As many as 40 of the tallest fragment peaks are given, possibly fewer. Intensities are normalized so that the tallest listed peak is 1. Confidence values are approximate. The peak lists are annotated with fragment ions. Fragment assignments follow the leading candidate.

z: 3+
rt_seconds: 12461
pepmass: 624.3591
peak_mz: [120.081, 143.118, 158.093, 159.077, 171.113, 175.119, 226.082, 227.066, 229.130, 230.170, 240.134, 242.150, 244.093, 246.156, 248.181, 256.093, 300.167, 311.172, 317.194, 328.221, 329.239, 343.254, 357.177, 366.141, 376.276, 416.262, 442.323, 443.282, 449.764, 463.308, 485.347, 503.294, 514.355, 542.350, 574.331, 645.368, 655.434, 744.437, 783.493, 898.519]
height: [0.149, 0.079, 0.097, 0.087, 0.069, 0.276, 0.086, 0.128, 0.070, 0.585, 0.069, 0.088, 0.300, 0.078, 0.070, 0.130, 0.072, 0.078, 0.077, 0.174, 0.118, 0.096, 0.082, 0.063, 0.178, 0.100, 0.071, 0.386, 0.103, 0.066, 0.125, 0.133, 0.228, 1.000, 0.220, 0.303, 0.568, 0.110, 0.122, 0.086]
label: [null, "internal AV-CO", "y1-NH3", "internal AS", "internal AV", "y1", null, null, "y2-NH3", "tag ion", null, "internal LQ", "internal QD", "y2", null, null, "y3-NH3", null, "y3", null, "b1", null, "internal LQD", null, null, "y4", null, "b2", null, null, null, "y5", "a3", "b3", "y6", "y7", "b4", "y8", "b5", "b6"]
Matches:
- (tmt)-VNVLQDASAVAASVAAR	secure
Bonds covered: 14 of 16; Protein match: Glucosamine/galactosamine-6-phosphate isomerase domain-containing protein (EMIHUDRAFT_438321, R1D180); Location: 80-96; Residues whose order the peaks leave open: A7-A9

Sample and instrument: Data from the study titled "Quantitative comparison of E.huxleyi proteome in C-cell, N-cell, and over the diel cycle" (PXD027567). Organism: Emiliania huxleyi. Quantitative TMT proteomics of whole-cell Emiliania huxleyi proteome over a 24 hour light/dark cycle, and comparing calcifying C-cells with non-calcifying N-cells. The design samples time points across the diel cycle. Cells sonicated in SDS buffer, FASP/on-filter tryptic digest, TMT labelling, C18 desalting; nanoLC (EASY-nLC 1000, C18, 4 h gradient) on Q Exactive HF. The proteins had been digested by trypsin. Acquisition: HCD on Q Exactive HF.